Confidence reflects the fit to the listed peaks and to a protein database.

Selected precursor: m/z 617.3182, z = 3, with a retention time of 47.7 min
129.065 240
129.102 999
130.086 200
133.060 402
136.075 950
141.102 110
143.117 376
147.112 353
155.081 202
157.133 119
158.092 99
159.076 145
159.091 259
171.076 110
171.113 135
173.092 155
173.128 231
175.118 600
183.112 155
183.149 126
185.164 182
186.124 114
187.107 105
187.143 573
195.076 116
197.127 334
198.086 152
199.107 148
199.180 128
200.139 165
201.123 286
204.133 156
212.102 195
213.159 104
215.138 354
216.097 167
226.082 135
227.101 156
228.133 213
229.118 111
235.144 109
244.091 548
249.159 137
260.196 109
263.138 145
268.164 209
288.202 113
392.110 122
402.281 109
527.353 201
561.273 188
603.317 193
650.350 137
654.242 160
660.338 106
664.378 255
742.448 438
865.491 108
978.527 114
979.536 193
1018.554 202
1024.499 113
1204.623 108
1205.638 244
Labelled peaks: y1 +K 147.112; y2 +I 260.196; y3(2+) +L 187.143; y5 +PG 527.353; y8 +GGT 742.448; b2 +YV 263.138; b5 +M[Oxidation]ED 654.242; y1-18 129.102; y1-17 130.086; a2 235.144; int GGT-18 198.086; int GGT 216.097; int IGG 228.133; int PGL 268.164; int M[Oxidation]ED 392.110; Imm-Y 136.075
Putative peptide: YVM[Oxidation]EDVQNIGGTPGLIK (prob. 90%)
Mods: oxidation on M3; Molecular formula: C81H132N20O27S; Mass error: +2.0 ppm; Matched intensity: 36%; Bond coverage: 7 of 16; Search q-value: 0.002; Source protein: dihydroxy-acid dehydratase (PHATRDRAFT_20547, B7G0B2); Location: 309-325; Order not shown by the fragments: Y1-V2, M3-D5, V6-I9, G10-T12, P13-G14

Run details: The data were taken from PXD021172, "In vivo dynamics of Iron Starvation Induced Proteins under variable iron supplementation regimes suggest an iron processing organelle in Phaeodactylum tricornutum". Source species: Phaeodactylum tricornutum. For digestion, trypsin was used. Tandem mass spectra were obtained on Q Exactive Plus.